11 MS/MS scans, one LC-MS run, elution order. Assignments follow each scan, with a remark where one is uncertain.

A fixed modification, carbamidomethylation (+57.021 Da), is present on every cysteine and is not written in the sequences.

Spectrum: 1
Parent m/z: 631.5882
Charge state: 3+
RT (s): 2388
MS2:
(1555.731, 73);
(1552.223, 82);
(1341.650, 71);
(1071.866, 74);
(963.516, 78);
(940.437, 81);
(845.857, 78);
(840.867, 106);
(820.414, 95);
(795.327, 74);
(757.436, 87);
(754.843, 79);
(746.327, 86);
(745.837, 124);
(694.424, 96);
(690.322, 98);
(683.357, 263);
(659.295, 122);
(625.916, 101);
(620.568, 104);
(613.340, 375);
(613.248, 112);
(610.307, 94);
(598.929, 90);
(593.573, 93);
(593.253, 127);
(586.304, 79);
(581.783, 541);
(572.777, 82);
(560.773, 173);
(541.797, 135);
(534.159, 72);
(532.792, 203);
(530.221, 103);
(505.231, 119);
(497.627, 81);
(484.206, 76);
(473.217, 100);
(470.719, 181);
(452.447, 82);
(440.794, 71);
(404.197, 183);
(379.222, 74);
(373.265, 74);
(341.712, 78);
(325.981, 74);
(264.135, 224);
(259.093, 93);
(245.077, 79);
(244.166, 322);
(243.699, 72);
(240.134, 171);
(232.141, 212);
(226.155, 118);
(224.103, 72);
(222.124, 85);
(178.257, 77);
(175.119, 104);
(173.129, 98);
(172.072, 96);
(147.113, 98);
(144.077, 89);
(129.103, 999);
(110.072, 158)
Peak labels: y1 +K (147.113), y3 +PC (404.197), y10²⁺ (659.295), y14³⁺ (593.573), b2 +NG (172.072), y1-H2O (129.103), y4-H3PO4 (473.217), y5-H3PO4 (586.304), y6-H3PO4 (683.357), y7-H3PO4 (820.414), y9-H3PO4²⁺ (560.773), y10-H3PO4²⁺ (610.307), y11-H3PO4²⁺ (690.322), y12-H3PO4²⁺ (754.843), y12-NH3²⁺ (795.327), y14-H3PO4²⁺ (840.867), a2 (144.077), p-H3PO4³⁺ (598.929), p-NH3³⁺ (625.916), imm. H (110.072)
Peptide candidates:
#1 NGDECVYHHPIS(ph)PCK, probability 95%
#2 NGDECVYHHPIS(ph)CPK, probability 5%
Formula: C76H114N23O28PS2
Theoretical neutral mass: 1891.7383 Da
Precursor mass error: +2.4 ppm
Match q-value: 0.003
Species: Mus musculus

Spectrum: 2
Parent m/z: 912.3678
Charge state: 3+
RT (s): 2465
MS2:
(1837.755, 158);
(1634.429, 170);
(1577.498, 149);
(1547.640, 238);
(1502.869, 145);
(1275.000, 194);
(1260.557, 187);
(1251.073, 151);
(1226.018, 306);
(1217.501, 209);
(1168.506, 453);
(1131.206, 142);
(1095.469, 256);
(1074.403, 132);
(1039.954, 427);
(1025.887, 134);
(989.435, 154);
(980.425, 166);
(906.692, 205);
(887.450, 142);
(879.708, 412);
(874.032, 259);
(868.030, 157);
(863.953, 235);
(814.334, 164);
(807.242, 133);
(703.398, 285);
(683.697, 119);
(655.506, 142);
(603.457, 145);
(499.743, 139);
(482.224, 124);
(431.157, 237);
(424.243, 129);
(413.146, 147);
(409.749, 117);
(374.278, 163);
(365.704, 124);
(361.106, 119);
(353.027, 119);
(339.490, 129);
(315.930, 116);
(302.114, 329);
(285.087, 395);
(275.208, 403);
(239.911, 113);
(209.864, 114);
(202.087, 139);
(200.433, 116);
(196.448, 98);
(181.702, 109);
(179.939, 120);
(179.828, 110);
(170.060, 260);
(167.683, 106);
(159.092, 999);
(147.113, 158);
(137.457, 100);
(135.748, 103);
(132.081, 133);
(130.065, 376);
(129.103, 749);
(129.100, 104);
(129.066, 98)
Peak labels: y1 +K (147.113), y2 +K (275.208), y3 +V (374.278), y6 +EEA (703.398), y21²⁺ (1217.501), y22²⁺ +D (1275.000), b2 +WD (302.114), b3 +E (431.157), y1-H2O (129.103), y8-H3PO4 (887.450), y11-H3PO4 (1260.557), y14-H3PO4 (1547.640), y18-H3PO4²⁺ (989.435), y19-H3PO4²⁺ (1039.954), y21-H3PO4²⁺ (1168.506), y22-H3PO4²⁺ (1226.018), b3-H2O (413.146), p-H3PO4³⁺ (879.708), p-NH3³⁺ (906.692), imm. W (159.092)
Peptide candidates:
#1 WDEQTSNTKGDDDEES(ph)DEEAVKK, probability 99%
Formula: C107H164N29O53P
Theoretical neutral mass: 2734.0767 Da
Precursor mass error: +1.8 ppm
Species: Mus musculus

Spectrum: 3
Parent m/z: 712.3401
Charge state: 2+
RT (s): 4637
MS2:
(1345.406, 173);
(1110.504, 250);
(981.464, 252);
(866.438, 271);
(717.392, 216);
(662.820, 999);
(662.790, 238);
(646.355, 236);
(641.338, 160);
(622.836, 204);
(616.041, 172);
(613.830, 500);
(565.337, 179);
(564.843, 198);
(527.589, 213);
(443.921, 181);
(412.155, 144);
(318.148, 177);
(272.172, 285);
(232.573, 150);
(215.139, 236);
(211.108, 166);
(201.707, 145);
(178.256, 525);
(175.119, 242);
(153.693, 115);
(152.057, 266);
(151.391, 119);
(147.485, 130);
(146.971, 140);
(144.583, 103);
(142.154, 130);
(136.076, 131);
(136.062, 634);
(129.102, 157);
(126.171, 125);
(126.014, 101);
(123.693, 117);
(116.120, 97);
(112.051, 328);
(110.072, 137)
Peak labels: y1 +R (175.119), y6 (646.355), y8 +GY (866.438), y9 +D (981.464), y10 +E (1110.504), a2 (215.139), imm. Y (136.076)
Peptide candidates:
#1 ELAEDGYSGVEVR, probability 90%
Formula: C60H94N16O24
Theoretical neutral mass: 1422.6627 Da
Precursor mass error: +2.1 ppm
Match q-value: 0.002
Species: Mus musculus

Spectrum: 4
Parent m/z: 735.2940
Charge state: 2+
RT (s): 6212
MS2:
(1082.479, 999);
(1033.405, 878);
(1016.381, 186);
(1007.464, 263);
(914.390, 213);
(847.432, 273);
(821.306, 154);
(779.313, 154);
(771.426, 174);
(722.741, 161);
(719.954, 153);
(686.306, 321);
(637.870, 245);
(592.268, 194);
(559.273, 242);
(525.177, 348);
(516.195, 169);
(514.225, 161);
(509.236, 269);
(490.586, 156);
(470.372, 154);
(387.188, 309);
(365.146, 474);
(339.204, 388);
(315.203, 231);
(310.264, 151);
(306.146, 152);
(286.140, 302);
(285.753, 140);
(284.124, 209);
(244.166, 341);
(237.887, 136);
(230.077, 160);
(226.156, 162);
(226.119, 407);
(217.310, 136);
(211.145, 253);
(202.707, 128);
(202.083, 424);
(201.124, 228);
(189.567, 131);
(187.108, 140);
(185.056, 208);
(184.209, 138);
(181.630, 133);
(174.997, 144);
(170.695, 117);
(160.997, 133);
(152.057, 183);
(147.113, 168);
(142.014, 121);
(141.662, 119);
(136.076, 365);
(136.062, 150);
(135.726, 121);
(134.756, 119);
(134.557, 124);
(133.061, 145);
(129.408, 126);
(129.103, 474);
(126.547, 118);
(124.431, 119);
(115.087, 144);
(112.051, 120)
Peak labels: y1 +N (133.061), b2 +LP (211.145), b3 +Q (339.204), b8 (847.432), b9 +C (1007.464), y2-H3PO4 (202.083), y3-H3PO4 (365.146), y4-H3PO4 (525.177), y9-H3PO4 (1033.405), p-H3PO4²⁺ (686.306), internal PEG (284.124), internal PPEGQ (509.236), imm. Y (136.076)
Peptide candidates:
#1 LPQPPEGQCYS(ph)N, probability 99%
Formula: C59H89N16O24PS
Theoretical neutral mass: 1468.5694 Da
Precursor mass error: +2.8 ppm

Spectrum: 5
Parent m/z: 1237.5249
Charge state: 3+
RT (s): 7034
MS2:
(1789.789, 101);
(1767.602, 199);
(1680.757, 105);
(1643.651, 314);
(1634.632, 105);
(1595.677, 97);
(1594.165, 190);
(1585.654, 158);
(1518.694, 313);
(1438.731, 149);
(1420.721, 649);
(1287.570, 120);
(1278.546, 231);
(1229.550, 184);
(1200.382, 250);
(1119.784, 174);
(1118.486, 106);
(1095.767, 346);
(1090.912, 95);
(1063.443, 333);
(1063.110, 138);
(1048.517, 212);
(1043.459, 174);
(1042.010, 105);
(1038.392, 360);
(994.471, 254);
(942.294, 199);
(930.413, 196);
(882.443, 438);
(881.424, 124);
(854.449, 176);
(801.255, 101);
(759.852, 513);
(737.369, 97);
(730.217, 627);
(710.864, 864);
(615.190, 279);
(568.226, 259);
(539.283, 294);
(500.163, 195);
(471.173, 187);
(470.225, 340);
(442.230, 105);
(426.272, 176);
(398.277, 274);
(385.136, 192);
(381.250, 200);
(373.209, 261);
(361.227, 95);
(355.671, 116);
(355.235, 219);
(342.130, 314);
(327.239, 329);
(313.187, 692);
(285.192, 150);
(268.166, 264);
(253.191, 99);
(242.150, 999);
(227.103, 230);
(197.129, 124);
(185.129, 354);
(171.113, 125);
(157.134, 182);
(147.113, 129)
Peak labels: y1 +K (147.113), y3 +PE (373.209), y14 (1518.694), y14²⁺ (759.852), y17²⁺ +PED (930.413), y19²⁺ +PE (1043.459), y23²⁺ (1278.546), b2 +LA (185.129), b3 +G (242.150), b4 +L (355.235), b5 +A (426.272), y4-H3PO4 (442.230), y5-H3PO4 (539.283), y14-H3PO4 (1420.721), y14-H3PO4²⁺ (710.864), y17-H3PO4²⁺ (881.424), y19-H3PO4²⁺ (994.471), y23-H3PO4²⁺ (1229.550), y30-H3PO4²⁺ (1594.165), y30-NH3²⁺ (1634.632), a2 (157.134), a4 (327.239), a5 (398.277), internal GL (171.113), internal EP (227.103), internal AGLA (313.187), internal PDE (342.130), internal PGDD (385.136), internal PDEE (471.173), internal PGDDD (500.163), internal PDEEP (568.226), internal PGDDDD (615.190)
Peptide candidates:
#1 LAGLAPGDDDDDPDEEPEPEDPRAPSSQSAPS(ph)PEK, probability 85%
#2 other, probability 15%
Formula: C150H229N40O68P
Theoretical neutral mass: 3709.5428 Da
Precursor mass error: +2.7 ppm
Species: Mus musculus

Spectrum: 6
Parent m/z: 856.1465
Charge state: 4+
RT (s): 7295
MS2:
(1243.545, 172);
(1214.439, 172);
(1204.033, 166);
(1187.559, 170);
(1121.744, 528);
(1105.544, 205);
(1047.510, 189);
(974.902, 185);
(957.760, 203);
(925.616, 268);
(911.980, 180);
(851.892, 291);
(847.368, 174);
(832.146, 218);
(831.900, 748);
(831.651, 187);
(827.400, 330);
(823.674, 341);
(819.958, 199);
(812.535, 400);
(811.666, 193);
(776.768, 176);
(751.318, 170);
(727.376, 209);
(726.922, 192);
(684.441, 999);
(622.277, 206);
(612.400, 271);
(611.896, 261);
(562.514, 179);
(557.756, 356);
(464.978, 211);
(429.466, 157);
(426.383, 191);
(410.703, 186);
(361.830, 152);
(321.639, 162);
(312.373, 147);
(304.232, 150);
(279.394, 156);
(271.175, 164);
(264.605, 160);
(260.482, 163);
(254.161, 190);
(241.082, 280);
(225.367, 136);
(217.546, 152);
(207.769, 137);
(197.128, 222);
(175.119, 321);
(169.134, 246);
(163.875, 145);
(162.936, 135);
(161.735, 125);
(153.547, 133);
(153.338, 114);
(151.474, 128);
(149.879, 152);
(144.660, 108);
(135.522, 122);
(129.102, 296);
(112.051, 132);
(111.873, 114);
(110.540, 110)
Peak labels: y1 +R (175.119), y6 (684.441), y7 +K (812.535), y8 +L (925.616), y10 +PV (1121.744), y11²⁺ +T (611.896), y13²⁺ +DD (726.922), y15²⁺ +DA (819.958), b2 +RP (254.161), b6 (727.376), b9²⁺ +EEE (557.756), b10 +E (1243.545), b10²⁺ (622.277), b12²⁺ +EE (751.318), y2-NH3 (271.175), y17-H3PO4²⁺ (911.980), y20-H3PO4²⁺ (1105.544), p-H3PO4⁴⁺ (831.651), p-NH3⁴⁺ (851.892), y11²⁺+i (612.400)
Peptide candidates:
#1 RPSKEEEEEEEES(ph)DDADDTPVLKPVSLLR, probability 90%
Formula: C139H226N37O61P
Theoretical neutral mass: 3420.5457 Da
Precursor mass error: +3.3 ppm
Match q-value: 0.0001
Species: Mus musculus

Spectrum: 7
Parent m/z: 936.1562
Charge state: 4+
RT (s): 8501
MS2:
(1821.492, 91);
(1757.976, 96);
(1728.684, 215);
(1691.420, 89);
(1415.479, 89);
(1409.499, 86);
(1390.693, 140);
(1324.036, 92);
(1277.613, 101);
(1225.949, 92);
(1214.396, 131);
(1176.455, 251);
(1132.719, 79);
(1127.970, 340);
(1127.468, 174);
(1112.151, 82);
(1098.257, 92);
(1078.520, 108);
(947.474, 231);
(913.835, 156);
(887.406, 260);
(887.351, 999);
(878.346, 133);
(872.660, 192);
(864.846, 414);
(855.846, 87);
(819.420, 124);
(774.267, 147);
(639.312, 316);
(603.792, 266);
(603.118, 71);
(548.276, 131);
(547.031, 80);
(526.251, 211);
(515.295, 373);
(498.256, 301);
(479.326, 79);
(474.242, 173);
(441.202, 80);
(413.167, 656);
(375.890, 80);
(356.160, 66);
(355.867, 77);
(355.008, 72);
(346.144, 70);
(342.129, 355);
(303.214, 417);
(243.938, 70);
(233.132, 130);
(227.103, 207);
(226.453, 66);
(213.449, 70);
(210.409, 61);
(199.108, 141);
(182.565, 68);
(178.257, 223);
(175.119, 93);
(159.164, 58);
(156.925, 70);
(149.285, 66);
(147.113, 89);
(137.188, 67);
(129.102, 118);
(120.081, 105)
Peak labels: y1 +R (175.119), y2 +K (303.214), y4 +PD (515.295), y15²⁺ (913.835), y20²⁺ (1176.455), b8 (819.420), b9 +Q (947.474), b9²⁺ (474.242), b10 +M (1078.520), b11²⁺ +Q (603.792), b12 +A (1277.613), b12²⁺ (639.312), b13 +I (1390.693), y15-H3PO4 (1728.684), y15-H3PO4²⁺ (864.846), y20-H3PO4²⁺ (1127.468), y23-NH3²⁺ (1324.036), a2 (233.132), internal PED (342.129), internal PEDA (413.167), internal PEDAI (526.251), y20-H3PO4²⁺+i (1127.970)
Peptide candidates:
#1 M(ox)LPHAPGVQMQAIPEDAIPEES(ph)GDEDEEDPDKR, probability 85%
#2 other, probability 15%
Formula: C152H238N41O63PS2
Theoretical neutral mass: 3740.5859 Da
Precursor mass error: +2.6 ppm
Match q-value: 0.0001
Species: Mus musculus

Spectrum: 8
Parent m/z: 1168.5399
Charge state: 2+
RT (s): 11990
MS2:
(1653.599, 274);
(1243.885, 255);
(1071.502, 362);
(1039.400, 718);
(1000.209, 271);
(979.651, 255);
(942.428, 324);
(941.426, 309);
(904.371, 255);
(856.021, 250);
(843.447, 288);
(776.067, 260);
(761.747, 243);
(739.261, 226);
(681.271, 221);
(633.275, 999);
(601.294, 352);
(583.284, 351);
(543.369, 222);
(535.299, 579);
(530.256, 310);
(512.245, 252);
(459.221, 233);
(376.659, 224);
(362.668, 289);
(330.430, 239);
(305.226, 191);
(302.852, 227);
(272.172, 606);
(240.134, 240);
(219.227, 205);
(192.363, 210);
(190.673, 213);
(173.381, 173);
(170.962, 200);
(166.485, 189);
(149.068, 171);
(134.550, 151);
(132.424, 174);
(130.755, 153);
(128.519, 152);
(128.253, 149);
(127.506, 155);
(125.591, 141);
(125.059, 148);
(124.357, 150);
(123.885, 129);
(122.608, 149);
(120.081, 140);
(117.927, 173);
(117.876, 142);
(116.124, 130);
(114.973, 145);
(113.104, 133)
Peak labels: y2 +PR (272.172), y5 +PPS(ph) (633.275), y8 +PQT(ph) (1039.400), b6 (459.221), b7 +A (530.256), b8 +A (601.294), b14 (1071.502), y5-H3PO4 (535.299), y8-H3PO4 (941.426), b7-H2O (512.245), b8-H2O (583.284), y8-H3PO4+i (942.428)
Peptide candidates:
#1 SSAAAAAAAAAEGALLPQT(ph)PPS(ph)PR, probability 90%
Formula: C93H156N28O38P2
Theoretical neutral mass: 2335.0611 Da
Precursor mass error: +1.8 ppm
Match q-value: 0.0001
Species: Mus musculus

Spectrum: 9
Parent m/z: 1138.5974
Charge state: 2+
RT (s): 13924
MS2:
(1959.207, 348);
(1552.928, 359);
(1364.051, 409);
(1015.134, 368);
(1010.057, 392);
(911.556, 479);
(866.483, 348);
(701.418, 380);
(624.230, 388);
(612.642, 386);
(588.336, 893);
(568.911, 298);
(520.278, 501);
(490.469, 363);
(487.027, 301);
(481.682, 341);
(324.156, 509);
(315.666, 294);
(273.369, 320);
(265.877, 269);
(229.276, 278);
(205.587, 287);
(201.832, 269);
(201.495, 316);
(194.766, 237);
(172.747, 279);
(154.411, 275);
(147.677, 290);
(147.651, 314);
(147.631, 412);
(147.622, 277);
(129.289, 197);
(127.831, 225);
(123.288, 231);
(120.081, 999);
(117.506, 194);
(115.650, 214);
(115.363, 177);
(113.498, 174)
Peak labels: y6 (588.336), y7 +L (701.418), y9 +PI (911.556)
Peptide candidates:
#1 EEPPEPVPS(ph)PIIPILPSISGK, probability 60%
#2 other, probability 40%

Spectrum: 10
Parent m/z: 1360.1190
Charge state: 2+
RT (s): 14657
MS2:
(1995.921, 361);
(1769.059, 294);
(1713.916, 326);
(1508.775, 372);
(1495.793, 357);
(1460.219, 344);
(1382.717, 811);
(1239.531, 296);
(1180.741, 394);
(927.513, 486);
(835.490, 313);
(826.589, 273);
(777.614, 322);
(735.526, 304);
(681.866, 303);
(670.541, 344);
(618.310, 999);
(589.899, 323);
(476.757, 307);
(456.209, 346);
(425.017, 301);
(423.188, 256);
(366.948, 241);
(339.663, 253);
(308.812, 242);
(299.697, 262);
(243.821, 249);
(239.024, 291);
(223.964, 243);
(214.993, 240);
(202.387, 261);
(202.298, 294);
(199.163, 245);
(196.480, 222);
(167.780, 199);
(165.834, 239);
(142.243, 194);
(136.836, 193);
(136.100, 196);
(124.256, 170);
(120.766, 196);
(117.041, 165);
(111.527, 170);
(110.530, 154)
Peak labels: y6 (618.310), y9 +PVI (927.513), y14 (1382.717), y15 +L (1495.793), y17 +FA (1713.916), b12-H3PO4 (1239.531), internal PAASE (456.209)
Peptide candidates:
#1 GS(ph)GS(ph)VDETLFALPAASEPVIPSSAEK, probability 25%
#2 GSGS(ph)VDET(ph)LFALPAASEPVIPSSAEK, probability 20%
#3 GS(ph)GSVDET(ph)LFALPAASEPVIPSSAEK, probability 15%
#4 other, probability 40%

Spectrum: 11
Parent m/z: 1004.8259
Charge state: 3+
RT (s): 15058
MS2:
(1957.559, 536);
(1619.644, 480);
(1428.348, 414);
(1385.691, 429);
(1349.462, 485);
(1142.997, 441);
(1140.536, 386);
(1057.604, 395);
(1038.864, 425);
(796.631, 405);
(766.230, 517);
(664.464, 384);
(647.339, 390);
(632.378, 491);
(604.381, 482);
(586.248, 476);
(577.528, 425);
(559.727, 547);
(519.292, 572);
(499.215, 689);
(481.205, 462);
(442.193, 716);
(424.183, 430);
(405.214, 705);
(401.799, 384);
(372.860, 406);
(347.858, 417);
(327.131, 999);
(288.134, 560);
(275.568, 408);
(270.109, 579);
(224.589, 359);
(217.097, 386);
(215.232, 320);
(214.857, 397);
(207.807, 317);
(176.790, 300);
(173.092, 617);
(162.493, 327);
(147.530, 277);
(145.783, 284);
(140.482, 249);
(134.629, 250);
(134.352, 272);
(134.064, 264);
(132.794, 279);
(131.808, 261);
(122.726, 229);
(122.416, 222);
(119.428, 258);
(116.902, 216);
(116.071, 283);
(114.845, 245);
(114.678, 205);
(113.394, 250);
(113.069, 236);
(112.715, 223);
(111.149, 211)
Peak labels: y1 +P (116.071), y2 +G (173.092), y5 +PGD (442.193), y6 +G (499.215), y7 +S (586.248), b4 (405.214), y3-H2O (270.109), y4-H2O (327.131), y5-H2O (424.183), y6-H2O (481.205), b2-H2O (217.097), b3-H2O (288.134), internal PPPLN (519.292), internal PPPLNL (632.378)
Peptide candidates:
#1 FSAVLVEPPPLNLPSAGLS(ph)SQELSGPGDGP, probability 20%
#2 FSAVLVEPPPLNLPSAGLSS(ph)QELSGPGDGP, probability 20%
#3 FSAVLVEPPPLNLPS(ph)AGLSSQELSGPGDGP, probability 15%
#4 other, probability 45%

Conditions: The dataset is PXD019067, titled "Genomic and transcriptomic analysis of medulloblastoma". The origin of the sample is Mus musculus. The study asks how loss of the nuclear-envelope phosphatase CTDNEP1 drives MYC-amplified medulloblastoma. Label-free phosphoproteomics compared primary cerebellar neural progenitor cells from Ctdnep1 conditional knockout mice with control mice to find candidate CTDNEP1 substrates. Primary cerebellar neural progenitor cells, trypsin digestion, phosphopeptide analysis; nano-LC (EASY-nLC 1200, PepMap C18, 260 min gradient) on Orbitrap Fusion Lumos, data-dependent HCD MS/MS, label-free; PEAKS Studio 8.5. Sample details: material: cerebellar neural progenitor cells (primary culture); extract: phosphopeptides. Proteolysis: trypsin.